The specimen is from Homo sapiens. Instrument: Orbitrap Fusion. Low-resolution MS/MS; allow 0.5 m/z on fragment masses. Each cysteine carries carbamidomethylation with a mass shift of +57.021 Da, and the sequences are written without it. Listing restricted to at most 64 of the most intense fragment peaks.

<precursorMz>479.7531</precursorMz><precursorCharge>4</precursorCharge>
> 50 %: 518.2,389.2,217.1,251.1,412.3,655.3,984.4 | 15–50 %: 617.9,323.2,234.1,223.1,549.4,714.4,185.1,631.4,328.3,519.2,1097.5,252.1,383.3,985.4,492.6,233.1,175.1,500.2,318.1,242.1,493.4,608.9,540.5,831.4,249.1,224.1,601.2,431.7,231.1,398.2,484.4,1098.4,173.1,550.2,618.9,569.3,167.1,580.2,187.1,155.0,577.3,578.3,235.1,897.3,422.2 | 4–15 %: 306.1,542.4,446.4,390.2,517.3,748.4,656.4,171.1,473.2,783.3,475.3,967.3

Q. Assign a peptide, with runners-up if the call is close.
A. DK(+8)GIFLHLSNQHEFGR(+10)
P(correct): 99%

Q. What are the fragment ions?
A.
y1+ 185.1
y2+ 242.1
y3+ 389.2
y4+ 518.2
y5+ 655.3
y5++ 328.3
y6+ 783.3
y7+ 897.3
y8+ 984.4
y8++ 492.6
y9+ 1097.5
y9++ 549.4
y10++ 617.9
y10+++ 412.3
y12++ 748.4
y15+++ 601.2
b3++ 155.0
b4+ 422.2
b5+ 569.3
b11++ 631.4
y1-H2O+ 167.1
y4-H2O+ 500.2
y10-H2O++ 608.9
b2-H2O+ 234.1
prec-H2O++++ 475.3
y3+ isotope 390.2
y4+ isotope 519.2
y5+ isotope 656.4
y8+ isotope 985.4
y9+ isotope 1098.4

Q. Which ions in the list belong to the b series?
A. b3, b4, b5 and b11.

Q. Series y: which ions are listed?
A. y1, y2, y3, y4, y5, y6, y7, y8, y9, y10, y12 and y15.